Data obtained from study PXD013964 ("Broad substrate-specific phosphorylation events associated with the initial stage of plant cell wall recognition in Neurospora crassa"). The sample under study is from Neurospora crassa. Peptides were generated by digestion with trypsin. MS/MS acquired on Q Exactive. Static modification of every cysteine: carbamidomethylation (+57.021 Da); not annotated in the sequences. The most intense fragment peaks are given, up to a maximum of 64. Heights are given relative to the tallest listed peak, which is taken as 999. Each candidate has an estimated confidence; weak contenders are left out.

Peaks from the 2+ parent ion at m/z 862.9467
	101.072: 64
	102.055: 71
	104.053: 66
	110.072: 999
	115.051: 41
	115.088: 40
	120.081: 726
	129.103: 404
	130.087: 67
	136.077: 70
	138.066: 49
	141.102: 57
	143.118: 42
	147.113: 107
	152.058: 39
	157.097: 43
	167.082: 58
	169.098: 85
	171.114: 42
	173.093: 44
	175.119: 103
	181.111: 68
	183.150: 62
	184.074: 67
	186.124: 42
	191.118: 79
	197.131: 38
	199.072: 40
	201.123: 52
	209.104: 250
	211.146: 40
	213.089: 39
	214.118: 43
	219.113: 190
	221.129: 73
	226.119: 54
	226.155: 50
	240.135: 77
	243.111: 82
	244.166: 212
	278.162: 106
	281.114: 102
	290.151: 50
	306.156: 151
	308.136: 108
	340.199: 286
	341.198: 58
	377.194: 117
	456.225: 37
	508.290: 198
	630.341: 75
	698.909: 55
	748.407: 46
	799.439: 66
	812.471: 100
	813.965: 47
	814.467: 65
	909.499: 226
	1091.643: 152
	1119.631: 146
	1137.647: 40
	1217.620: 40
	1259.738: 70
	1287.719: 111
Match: FAAPSRPLS(+79.97)PLPAHAL
Conf.: highly likely
Not ruled out: none
Elemental formula: C77H122N21O22P; Precursor mass error: -1.3 ppm; Matched intensity: 59%; Cleavages seen: 5 of 15; Peptide ends: one end was not made by the enzyme
Assignments: y3 (340.20); y5 (508.29); b2 (219.11); b3 (290.15); b6 (630.34); b11 (1217.62); b5-H2O (456.23); b9-H3PO4 (909.50); b11-H3PO4 (1119.63); b13-H3PO4 (1287.72); b15-H3PO4²⁺ (748.41); a2 (191.12); prec-H3PO4²⁺ (813.97); AP-CO internal (141.10); AP internal (169.10); AH-CO internal (181.11); PL-CO internal (183.15); AH internal (209.10); PL internal (211.15); AAP internal (240.14); PAH internal (306.16); PAHA internal (377.19); imm H (110.07); imm F (120.08); prec-H3PO4²⁺ isotope (814.47)